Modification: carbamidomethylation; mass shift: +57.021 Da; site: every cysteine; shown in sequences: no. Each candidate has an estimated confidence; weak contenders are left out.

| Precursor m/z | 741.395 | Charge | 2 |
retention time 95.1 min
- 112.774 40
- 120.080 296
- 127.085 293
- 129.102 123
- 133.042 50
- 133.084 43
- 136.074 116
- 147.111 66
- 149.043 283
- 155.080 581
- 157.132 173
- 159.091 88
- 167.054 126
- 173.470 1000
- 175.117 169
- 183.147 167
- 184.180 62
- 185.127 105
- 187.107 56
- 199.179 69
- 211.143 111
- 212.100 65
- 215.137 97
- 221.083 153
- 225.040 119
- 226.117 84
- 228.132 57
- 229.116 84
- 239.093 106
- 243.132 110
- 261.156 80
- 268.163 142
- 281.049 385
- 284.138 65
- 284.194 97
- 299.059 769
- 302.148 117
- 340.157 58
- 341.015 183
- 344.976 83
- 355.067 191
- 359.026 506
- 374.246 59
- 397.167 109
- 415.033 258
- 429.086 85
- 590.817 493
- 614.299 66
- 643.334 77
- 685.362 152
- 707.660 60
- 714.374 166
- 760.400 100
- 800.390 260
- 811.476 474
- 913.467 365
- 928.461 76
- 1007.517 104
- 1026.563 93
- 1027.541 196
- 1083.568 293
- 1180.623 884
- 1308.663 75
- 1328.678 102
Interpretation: GPFPGILDTYVFR (near certain)
Elemental formula: C72H104N16O18
Calculated mass: 1480.7715 Da
Matched intensity: 36%
Cleavages seen: 8 of 12
Order taken from the database: G1-P2, T9-F12
Fragment assignments: 175.12 y(1); 685.36 y(5); 800.39 y(6); 913.47 y(7); 1026.56 y(8); 1083.57 y(9); 1180.62 y(10); 590.82 y(10)^2; 155.08 b(2); 302.15 b(3); 284.14 b(3)-H2O; 127.09 a(2); 268.16 int PGI; 284.19 int GIL; 120.08 immonium F; 136.07 immonium Y

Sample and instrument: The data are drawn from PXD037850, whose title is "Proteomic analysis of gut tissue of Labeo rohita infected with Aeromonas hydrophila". Organism(s): Labeo rohita. Enzyme used for proteolysis: trypsin. Peptides were fragmented with HCD and the spectra were recorded on Orbitrap Fusion.